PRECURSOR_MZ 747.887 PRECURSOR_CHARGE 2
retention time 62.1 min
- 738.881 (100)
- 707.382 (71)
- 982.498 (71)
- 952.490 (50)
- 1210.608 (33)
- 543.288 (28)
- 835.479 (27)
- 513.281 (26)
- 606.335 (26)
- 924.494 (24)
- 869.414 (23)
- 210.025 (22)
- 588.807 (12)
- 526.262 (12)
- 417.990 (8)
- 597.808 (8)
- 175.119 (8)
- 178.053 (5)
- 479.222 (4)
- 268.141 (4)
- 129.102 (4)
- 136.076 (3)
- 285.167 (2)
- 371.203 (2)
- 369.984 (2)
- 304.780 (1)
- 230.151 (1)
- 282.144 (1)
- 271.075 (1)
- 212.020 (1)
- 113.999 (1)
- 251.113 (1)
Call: QRLDLYYPPSSR (prob. 0.90)
Mods: none
Theoretical neutral mass: 1493.7627 Da
Share of listed intensity explained: 66%
Backbone bonds with an ion: 5 of 11
Ions assigned:
- parent-H2O²⁺, 738.88
- y_8, 982.50
- b_7, 952.49
- y_10, 1210.61
- y_5, 543.29
- b_4, 513.28
- a_7, 924.49
- y_7, 869.41
- y_5-NH3, 526.26
- y_1, 175.12
- b_2-NH3, 268.14
- imm Y, 136.08
- b_2, 285.17
- internal PPS, 282.14

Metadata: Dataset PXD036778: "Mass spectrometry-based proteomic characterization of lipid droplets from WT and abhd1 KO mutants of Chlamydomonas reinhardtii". The sample was prepared from Chlamydomonas reinhardtii. Recorded for this sample: material: isolated lipid droplets; treatment: nitrogen starvation; genotype: abhd1-1 knockout. For digestion, trypsin was used. These spectra were measured on Q Exactive HF.